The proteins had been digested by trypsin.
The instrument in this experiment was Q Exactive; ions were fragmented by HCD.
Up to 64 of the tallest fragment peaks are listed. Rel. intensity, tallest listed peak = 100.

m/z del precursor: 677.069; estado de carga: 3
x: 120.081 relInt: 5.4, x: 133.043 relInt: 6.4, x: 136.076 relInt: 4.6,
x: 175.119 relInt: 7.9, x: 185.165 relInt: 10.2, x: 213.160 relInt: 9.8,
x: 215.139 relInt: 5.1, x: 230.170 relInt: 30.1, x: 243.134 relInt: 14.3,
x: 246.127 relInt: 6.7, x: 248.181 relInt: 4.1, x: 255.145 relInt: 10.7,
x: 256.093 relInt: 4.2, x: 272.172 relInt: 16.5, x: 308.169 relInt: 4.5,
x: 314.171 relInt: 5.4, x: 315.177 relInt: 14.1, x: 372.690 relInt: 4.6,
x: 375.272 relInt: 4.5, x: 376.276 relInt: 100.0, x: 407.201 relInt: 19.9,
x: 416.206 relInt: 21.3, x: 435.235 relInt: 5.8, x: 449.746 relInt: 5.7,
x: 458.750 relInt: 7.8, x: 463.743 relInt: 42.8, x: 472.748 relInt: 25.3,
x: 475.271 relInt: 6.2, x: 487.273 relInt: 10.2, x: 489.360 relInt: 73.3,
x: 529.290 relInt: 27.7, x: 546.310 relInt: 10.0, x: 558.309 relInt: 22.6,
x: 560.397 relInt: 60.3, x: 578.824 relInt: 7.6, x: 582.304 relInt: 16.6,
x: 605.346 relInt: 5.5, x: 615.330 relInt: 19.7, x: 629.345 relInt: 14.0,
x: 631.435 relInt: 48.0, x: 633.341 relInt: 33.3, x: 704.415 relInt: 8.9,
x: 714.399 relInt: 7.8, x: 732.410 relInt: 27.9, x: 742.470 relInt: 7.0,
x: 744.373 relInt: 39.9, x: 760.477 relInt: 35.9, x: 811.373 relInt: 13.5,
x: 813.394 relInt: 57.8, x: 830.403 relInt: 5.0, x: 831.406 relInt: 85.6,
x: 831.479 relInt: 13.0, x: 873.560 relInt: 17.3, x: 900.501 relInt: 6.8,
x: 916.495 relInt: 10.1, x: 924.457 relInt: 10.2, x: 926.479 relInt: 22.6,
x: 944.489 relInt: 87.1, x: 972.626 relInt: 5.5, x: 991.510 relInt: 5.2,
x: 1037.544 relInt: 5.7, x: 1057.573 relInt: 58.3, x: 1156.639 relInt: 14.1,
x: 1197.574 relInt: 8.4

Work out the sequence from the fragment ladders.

A precursor at m/z 677.069 with charge 3+ means a neutral mass of 2028.185 Da.

Series: y; read from: C-terminus; start: water plus a proton (19.018):
y1 376.276: +357.258 = K(+229.16)
y2 489.360: +113.084 = L/I
y3 560.397: +71.037 = A
y4 631.435: +71.038 = A
y5 760.477: +129.042 = E
y6 873.560: +113.083 = L/I
y7 972.626: +99.066 = V
MH+ minus the last y ion: 1056.57 = a stretch that the mass alone does not identify

From the N-terminus, the b series, with one proton (1.007) as its origin:
b2 487.273: +486.266 = tentatively A + W, or C(+57.02) + P, or E + Q, after taking off the terminal +229.16, order unknown
b3 558.309: +71.036 = A
b4 629.345: +71.036 = A
b5 744.373: +115.028 = D
b6 831.406: +87.033 = S
b7 944.489: +113.083 = L/I
b8 1057.573: +113.084 = L/I
b9 1156.639: +99.066 = V

Partial sequence: [gap 486.266]AADSLLVLEAALK(+229.16). L is written for L/I.

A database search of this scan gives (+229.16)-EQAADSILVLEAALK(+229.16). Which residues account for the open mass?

486.266: (+229.16)-EQ, 486.264 by calculation
Total: 2028.187 Da calculated, 2028.185 Da from the precursor.

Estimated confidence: 0.99
Fragment matches: {"int(LV-CO)": 185.165, "int(LV)": 213.160, "int(LE-CO)": 215.139, "tag ion": 230.170, "int(LE)": 243.134, "int(LEA)": 314.171, "y1": 376.276, "b2": 487.273, "y2": 489.360, "b3": 558.309, "y3": 560.397, "b4": 629.345, "y4": 631.435, "y5-H2O": 742.470, "b5": 744.373, "y5": 760.477, "b6-H2O": 813.394, "b6": 831.406, "y6": 873.560, "a7": 916.495, "b7-H2O": 926.479, "b7": 944.489, "y7": 972.626, "b8": 1057.573, "b9": 1156.639}